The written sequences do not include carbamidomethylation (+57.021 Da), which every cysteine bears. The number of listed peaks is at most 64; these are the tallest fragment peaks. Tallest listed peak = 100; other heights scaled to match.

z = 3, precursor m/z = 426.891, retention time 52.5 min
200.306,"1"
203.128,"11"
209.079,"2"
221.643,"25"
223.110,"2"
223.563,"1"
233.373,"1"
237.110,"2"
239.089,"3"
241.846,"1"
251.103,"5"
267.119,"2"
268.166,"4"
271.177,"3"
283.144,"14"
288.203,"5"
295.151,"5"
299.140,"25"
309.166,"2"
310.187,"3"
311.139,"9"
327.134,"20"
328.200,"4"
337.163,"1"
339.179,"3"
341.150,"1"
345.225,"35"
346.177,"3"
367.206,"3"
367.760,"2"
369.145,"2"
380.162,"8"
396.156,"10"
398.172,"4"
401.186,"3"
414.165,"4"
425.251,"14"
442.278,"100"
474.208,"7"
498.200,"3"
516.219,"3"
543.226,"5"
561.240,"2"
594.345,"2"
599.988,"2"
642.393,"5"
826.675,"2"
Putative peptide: YYFYSLPGIR, probability 0.99
PTMs: none | Chemical formula: C64H87N13O15 | Calculated monoisotopic mass: 1277.6445 Da | Intensity explained: 77% | Cleavages seen: 6 of 9 | Taxon: Galleria mellonella | Precursor neutral mass: 1277.651 Da
Annotation:
200.306,"1" ?
203.128,"11" ?
209.079,"2" ?
221.643,"25" y4++
223.110,"2" internal YS-CO
223.563,"1" ?
233.373,"1" ?
237.110,"2" ?
239.089,"3" ?
241.846,"1" ?
251.103,"5" internal YS
267.119,"2" ?
268.166,"4" internal LPG
271.177,"3" y2-NH3
283.144,"14" internal YF-CO
288.203,"5" y2
295.151,"5" ?
299.140,"25" a2
309.166,"2" ?
310.187,"3" ?
311.139,"9" internal YF
327.134,"20" b2
328.200,"4" y3-NH3
337.163,"1" ?
339.179,"3" ?
341.150,"1" ?
345.225,"35" y3
346.177,"3" ?
367.206,"3" ?
367.760,"2" ?
369.145,"2" ?
380.162,"8" internal FYS-H2O
396.156,"10" ?
398.172,"4" internal FYS
401.186,"3" ?
414.165,"4" ?
425.251,"14" y4-NH3
442.278,"100" y4
474.208,"7" b3
498.200,"3" ?
516.219,"3" ?
543.226,"5" ?
561.240,"2" ?
594.345,"2" ?
599.988,"2" ?
642.393,"5" y6
826.675,"2" ?

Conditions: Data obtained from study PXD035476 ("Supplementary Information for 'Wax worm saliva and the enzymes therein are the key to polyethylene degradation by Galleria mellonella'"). Sample: Galleria mellonella. Sample details: material: saliva; time: larva; medium: beeswax. Enzymatic digestion was performed using trypsin. Acquired on Q Exactive HF.